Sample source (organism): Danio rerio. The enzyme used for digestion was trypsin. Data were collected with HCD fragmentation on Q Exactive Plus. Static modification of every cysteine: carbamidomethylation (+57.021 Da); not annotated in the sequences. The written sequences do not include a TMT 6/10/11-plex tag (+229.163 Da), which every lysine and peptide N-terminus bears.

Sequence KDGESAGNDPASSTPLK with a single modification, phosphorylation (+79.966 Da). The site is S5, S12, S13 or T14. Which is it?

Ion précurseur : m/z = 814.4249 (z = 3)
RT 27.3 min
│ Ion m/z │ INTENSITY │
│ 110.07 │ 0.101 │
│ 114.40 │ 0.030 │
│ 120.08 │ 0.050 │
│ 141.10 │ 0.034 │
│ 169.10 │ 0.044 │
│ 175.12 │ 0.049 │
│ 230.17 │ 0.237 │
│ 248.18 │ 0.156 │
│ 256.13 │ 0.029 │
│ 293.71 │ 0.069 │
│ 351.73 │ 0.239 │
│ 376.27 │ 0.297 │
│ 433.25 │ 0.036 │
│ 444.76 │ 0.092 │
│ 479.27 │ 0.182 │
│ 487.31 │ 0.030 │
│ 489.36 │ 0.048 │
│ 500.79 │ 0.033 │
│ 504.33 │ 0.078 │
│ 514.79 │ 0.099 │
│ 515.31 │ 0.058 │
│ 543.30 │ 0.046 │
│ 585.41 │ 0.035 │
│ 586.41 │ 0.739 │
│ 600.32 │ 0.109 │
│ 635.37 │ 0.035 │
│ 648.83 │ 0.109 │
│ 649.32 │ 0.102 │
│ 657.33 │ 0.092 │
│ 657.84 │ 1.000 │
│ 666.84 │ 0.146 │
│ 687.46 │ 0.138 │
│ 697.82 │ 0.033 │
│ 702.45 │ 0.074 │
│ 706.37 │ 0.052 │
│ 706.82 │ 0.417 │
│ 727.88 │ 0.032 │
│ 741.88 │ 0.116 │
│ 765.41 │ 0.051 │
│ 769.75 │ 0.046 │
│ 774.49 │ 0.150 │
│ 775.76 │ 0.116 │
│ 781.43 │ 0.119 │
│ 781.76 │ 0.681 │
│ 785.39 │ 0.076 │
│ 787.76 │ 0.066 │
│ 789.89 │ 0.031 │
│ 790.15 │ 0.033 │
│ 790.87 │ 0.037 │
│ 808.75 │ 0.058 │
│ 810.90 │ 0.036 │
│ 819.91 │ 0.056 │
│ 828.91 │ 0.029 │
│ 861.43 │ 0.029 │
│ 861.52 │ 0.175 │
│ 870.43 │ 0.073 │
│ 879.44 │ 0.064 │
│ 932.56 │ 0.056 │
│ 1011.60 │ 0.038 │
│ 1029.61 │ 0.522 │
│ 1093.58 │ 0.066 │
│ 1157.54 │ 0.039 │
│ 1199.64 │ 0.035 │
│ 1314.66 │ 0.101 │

Checked against b9++ at 706.82, y6+ at 861.52 and y8+ at 1029.61: S5 fits, no fit for S12. What is seen for b9++ at 706.82, y6+ at 861.52 and y8+ at 1029.61 fits S5 and does not fit S13. Putting the modification on S5 matches b9++ at 706.82, y6+ at 861.52 and y8+ at 1029.61; putting it on T14 does not. It sits on S5: KDGES[Phospho]AGNDPASSTPLK.

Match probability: 99%
Labelled peaks:
* 657.84 = b9-H3PO4++
* 586.41 = y3+
* 781.76 = precursor-H3PO4+++
* 1029.61 = y8+
* 706.82 = b9++
* 376.27 = y1+
* 351.73 = b2++
* 230.17 = tag ion
* 479.27 = b5-H3PO4++
* 861.52 = y6+
* 774.49 = y5+
* 687.46 = y4+
* 741.88 = b11-H3PO4++
* 600.32 = b8-H3PO4++
* 1314.66 = b9-H3PO4+
* 514.79 = b6-H3PO4++
* 444.76 = b4++
* 785.39 = b12-H3PO4++
* 702.45 = b2+
* 293.71 = y3++
* 879.44 = b14-H3PO4++
* 808.75 = precursor-NH3+++
* 515.31 = y8++
* 932.56 = y7+
* 489.36 = y2+
* 543.30 = b7-H3PO4++
* 169.10 = internal-PA
* 1011.60 = y8-H2O+
* 790.87 = b11++
* 1199.64 = b8-H3PO4+
* 141.10 = internal-PA-CO
* 697.82 = b9-H2O++
* 256.13 = internal-PAS
* 828.91 = b13-H3PO4++